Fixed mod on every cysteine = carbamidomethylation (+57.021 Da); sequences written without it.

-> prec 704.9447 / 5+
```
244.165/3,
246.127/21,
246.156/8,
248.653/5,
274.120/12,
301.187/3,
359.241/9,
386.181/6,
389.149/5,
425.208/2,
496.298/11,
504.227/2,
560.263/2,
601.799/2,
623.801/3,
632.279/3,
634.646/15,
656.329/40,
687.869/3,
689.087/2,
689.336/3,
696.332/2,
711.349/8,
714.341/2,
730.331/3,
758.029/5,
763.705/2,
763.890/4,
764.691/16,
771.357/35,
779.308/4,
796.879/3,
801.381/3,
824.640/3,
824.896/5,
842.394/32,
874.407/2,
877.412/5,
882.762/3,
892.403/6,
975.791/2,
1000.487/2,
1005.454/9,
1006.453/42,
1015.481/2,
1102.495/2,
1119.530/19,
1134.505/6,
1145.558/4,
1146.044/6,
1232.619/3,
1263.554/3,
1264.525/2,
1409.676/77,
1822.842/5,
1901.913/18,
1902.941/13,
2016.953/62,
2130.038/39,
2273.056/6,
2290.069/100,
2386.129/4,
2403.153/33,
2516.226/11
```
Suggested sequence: NLNEKDYELLCLDGTRKPVEEYANCHLAR
P(correct): 90%
Molecular formula: C150H238N44O50S2
Theoretical neutral mass: 3519.6875 Da
Bonds covered: 9 of 28
Protein: Serotransferrin (TF, P02787)
Protein's organism: Homo sapiens
Neutral mass: 3519.687 Da
Order not fixed by the main ion series: N1-D6, C11-N24, A28-R29
Annotation: b8 = 1006.45, y5 = 656.33, b9 = 1119.53, y4 = 496.30, y3 = 359.24, y2 = 246.16, b7 = 877.41, int(CLD) = 389.15, y4^2 = 248.65, b10 = 1232.62, b9-17 = 1102.50, b6-18 = 696.33, b9^2 = 560.26, y19^3 = 763.71, b6 = 714.34

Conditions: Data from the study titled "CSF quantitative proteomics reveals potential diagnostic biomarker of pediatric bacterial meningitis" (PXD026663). Source organism: Homo sapiens. Sample details: material: cerebrospinal fluid. The digest was prepared with trypsin. Measurements were performed with Q Exactive as the instrument. Fragments with a clear isotope pattern were recalculated as singly charged ions.